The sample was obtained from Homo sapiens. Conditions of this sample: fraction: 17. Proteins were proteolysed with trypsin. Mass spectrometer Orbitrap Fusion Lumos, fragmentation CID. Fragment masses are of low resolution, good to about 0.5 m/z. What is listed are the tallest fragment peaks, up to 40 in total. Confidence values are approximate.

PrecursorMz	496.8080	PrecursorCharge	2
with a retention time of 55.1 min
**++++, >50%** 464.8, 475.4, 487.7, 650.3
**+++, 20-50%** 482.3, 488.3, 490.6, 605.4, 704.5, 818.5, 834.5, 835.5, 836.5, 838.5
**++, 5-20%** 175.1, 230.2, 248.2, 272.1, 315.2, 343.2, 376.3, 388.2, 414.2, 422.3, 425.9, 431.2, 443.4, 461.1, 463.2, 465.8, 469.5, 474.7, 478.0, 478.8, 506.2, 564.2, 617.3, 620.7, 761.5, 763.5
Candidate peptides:
  (tmt)-LYVVGGR [tentative]
  (tmt)-IYVVGGR [tentative]
Leucine and isoleucine cannot be told apart here.
Identified fragments, assuming the first: y1 at 175.1 | y3-NH3 at 272.1 | a1 at 315.2 | b1 at 343.2 | y4 at 388.2 | precursor-H2O++ at 487.7 | b2 at 506.2 | b3 at 605.4 | y6 at 650.3 | b4 at 704.5 | b5 at 761.5 | b6 at 818.5